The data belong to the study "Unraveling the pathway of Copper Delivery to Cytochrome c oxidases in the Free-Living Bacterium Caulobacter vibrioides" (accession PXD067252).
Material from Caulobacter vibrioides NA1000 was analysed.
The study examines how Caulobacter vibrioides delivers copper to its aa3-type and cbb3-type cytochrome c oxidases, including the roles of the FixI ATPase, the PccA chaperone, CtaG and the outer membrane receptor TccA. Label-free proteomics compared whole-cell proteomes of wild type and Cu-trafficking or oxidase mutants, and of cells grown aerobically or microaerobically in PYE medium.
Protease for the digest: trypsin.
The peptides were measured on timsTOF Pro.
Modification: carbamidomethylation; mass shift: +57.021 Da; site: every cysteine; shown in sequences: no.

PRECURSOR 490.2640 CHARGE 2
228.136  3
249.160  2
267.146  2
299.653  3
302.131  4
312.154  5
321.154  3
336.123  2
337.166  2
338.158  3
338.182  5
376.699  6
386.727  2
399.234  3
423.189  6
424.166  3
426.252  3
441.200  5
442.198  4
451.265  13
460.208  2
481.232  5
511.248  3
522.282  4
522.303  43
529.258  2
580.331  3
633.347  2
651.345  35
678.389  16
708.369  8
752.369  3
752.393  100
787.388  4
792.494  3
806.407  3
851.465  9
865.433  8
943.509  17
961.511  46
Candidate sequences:
* QVTEALYR: 99%
Calculated mass: 978.5134 Da
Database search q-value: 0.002
From protein: Thiol:disulfide interchange protein dsbA (CCNA_00379, A0A0H3C562)
Position in protein: 108-115
Protein's organism: Caulobacter vibrioides
Stretches of unproven order: Y7-R8
Interpreted peaks: {"228.136": "b2+", "312.154": "b3-NH3+", "321.154": "y2-NH3+", "338.182": "y2+", "376.699": "y6++", "441.200": "b4-NH3+", "451.265": "y3+", "511.248": "b5-H2O+", "522.303": "y4+", "529.258": "b5+", "651.345": "y5+", "752.393": "y6+", "851.465": "y7+"}